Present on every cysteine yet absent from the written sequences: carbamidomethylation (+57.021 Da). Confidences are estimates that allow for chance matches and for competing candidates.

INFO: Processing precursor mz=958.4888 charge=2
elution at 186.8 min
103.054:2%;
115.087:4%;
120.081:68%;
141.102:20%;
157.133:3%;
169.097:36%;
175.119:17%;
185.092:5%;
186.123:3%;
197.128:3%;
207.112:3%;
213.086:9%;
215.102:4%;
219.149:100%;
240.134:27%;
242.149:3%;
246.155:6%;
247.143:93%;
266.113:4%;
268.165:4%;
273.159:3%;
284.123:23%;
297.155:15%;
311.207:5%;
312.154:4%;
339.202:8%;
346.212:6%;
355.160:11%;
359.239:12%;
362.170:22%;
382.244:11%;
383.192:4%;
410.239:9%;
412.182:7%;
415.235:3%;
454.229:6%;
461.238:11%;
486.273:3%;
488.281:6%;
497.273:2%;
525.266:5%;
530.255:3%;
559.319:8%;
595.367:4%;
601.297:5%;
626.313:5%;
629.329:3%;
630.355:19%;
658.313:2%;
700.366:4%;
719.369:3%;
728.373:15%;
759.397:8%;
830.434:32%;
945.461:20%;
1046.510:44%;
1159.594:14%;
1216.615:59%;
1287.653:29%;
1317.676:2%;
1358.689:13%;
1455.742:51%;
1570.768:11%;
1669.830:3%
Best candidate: VFVDPAAGLTDAEAAELAR
Certainty: 0.99
Could also be: -
Chemical formula: C84H134N22O29 | Theoretical neutral mass: 1914.9687 Da | Precursor error: -3.0 ppm | Explained intensity: 89% | Backbone bonds with an ion: 17 of 18 | Protein match: Succinate--CoA ligase [ADP-forming] subunit beta (sucC, Q7WKM5) | Position in protein: 147-165 | Protein's organism: Bordetella bronchiseptica | Observed mass: 1914.963 Da | Residues the ladder does not order: V1-F2
Labelled peaks:
103.054:2% = unknown;
115.087:4% = unknown;
120.081:68% = imm(F);
141.102:20% = PA-28 internal;
157.133:3% = unknown;
169.097:36% = PA internal;
175.119:17% = y1;
185.092:5% = DP-28 internal;
186.123:3% = unknown;
197.128:3% = unknown;
207.112:3% = unknown;
213.086:9% = DP internal;
215.102:4% = VD internal;
219.149:100% = a2;
240.134:27% = PAA internal;
242.149:3% = AGL internal;
246.155:6% = y2;
247.143:93% = b2;
266.113:4% = unknown;
268.165:4% = unknown;
273.159:3% = unknown;
284.123:23% = DPA internal;
297.155:15% = PAAG internal;
311.207:5% = unknown;
312.154:4% = VDP internal;
339.202:8% = unknown;
346.212:6% = b3;
355.160:11% = DPAA internal;
359.239:12% = y3;
362.170:22% = FVD internal;
382.244:11% = unknown;
383.192:4% = VDPA internal;
410.239:9% = PAAGL internal;
412.182:7% = unknown;
415.235:3% = unknown;
454.229:6% = unknown;
461.238:11% = b4;
486.273:3% = unknown;
488.281:6% = y4;
497.273:2% = unknown;
525.266:5% = unknown;
530.255:3% = unknown;
559.319:8% = y5;
595.367:4% = unknown;
601.297:5% = unknown;
626.313:5% = unknown;
629.329:3% = b6;
630.355:19% = y6;
658.313:2% = unknown;
700.366:4% = b7;
719.369:3% = y15-18^2;
728.373:15% = y15^2;
759.397:8% = y7;
830.434:32% = y8;
945.461:20% = y9;
1046.510:44% = y10;
1159.594:14% = y11;
1216.615:59% = y12;
1287.653:29% = y13;
1317.676:2% = unknown;
1358.689:13% = y14;
1455.742:51% = y15;
1570.768:11% = y16;
1669.830:3% = y17

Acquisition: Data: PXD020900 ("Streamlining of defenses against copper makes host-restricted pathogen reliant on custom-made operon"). Sample source (organism): Bordetella bronchiseptica. Experimental condition: material: cells; medium: Stainer-Scholte medium. Proteolysis was carried out with trypsin. The instrument was Q Exactive.